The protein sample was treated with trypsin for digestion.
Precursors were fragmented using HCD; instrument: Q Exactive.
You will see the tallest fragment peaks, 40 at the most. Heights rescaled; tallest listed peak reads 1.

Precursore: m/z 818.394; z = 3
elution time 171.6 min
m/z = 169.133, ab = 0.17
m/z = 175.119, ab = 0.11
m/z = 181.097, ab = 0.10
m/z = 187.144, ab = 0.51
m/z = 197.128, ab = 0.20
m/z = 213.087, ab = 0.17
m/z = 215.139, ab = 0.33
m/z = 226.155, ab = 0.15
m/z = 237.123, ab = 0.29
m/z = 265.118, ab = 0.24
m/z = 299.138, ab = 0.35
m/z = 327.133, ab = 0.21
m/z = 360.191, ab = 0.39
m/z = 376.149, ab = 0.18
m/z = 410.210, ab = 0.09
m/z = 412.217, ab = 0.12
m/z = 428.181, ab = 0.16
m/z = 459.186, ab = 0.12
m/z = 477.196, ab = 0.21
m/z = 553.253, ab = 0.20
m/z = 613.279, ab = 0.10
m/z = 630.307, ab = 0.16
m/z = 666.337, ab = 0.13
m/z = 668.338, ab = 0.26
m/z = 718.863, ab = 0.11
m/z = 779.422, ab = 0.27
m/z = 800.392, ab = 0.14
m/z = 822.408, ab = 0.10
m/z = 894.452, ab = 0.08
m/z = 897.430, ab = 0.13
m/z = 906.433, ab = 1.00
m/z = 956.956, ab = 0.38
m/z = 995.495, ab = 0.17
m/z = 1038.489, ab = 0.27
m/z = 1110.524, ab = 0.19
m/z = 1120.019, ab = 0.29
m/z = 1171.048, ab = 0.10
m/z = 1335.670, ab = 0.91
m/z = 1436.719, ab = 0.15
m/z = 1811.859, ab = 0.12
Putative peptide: LTYYTPDYTPKDTDLLAC[Carbamidomethyl]FR (prob. 0.99)
Modifications: carbamidomethylation on C18 | Calculated mass: 2452.1621 Da | Share of listed intensity explained: 89%
Fragment annotation: y1 at 175.119, y4 at 553.253, y5 at 666.337, y6 at 779.422, y7 at 894.452, y8 at 995.495, y9 at 1110.524, y11 at 1335.670, y11(2+) at 668.338, y12 at 1436.719, y12(2+) at 718.863, y13(2+) at 800.392, y15 at 1811.859, y15(2+) at 906.433, y16(2+) at 956.956, y17(2+) at 1038.489, y18(2+) at 1120.019, b2 at 215.139, y15-H2O(2+) at 897.430, b2-H2O at 197.128, b3-H2O at 360.191, a2 at 187.144, PD internal at 213.087, PK internal at 226.155, TY-CO internal at 237.123, TY internal at 265.118, YY-CO internal at 299.138, YY internal at 327.133, PDY internal at 376.149, TYY internal at 428.181, YTPD internal at 477.196